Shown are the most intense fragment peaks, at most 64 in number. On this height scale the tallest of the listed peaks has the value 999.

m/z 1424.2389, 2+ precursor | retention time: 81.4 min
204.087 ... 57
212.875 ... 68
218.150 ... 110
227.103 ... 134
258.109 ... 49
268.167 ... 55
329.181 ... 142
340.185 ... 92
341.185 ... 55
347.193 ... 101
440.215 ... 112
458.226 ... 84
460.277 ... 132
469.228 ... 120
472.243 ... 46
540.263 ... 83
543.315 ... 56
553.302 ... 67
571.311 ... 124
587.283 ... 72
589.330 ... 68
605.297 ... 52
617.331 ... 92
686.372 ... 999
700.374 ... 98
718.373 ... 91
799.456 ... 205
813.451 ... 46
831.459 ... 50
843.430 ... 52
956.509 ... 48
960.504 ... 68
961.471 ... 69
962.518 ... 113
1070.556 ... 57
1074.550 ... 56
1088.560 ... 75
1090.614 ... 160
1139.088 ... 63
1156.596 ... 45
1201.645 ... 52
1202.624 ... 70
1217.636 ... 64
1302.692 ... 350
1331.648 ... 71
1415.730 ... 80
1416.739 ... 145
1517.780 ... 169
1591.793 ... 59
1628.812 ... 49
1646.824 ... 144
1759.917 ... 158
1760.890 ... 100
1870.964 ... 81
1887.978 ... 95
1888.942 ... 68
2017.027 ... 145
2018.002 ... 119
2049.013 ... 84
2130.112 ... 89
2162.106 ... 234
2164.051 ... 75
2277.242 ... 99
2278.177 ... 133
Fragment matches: y2+ +AK = 218.150, y3+ +E = 347.193, y4+ +I = 460.277, y6+ +PE = 686.372, y7+ +L = 799.456, y8+ +Y = 962.518, y9+ +K = 1090.614, y11+ +PD = 1302.692, y12+ +N = 1416.739, y13+ +T = 1517.780, y14+ +E = 1646.824, y15+ +L = 1759.917, y16+ +Q = 1887.978, y17+ +E = 2017.027, y18+ +L = 2130.112, y19++ +F = 1139.088, b5+ = 472.243, b6+ +V = 571.311, b7+ +F = 718.373, b8+ +L = 831.459, b9+ +E = 960.504, b10+ +Q = 1088.560, b11+ +L = 1201.645, b18+ = 2049.013, b19+ +L = 2162.106, y3-H2O+ = 329.181, y14-H2O+ = 1628.812, y16-NH3+ = 1870.964, b3-H2O+ = 268.167, b6-H2O+ = 553.302, b7-H2O+ = 700.374, b8-H2O+ = 813.451, b10-H2O+ = 1070.556, a6+ = 543.315, precursor-NH3++ = 1415.730, int(PE) = 227.103, int(EQ) = 258.109, int(LPE) = 340.185, int(PDK) = 341.185, int(LETN) = 458.226, int(PEIE) = 469.228, int(PEIEA) = 540.263, int(PDKYL) = 617.331
Sequences that fit:
1) ITAEGVFLEQLETNPDKYLPEIEAK [confident, 99%]
Modified residues: none; Theoretical neutral mass: 2846.4590 Da; Bond coverage: 17 of 24; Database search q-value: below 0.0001; Residues the ladder does not order: I1-G5, P15-D16, P20-E21, A24-K25

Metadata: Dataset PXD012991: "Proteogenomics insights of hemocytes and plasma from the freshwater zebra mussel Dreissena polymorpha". Species sampled: Dreissena polymorpha. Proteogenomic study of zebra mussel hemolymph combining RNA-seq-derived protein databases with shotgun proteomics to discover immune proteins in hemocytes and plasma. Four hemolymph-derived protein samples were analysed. Enzyme used for proteolysis: trypsin. Instrument | Q Exactive.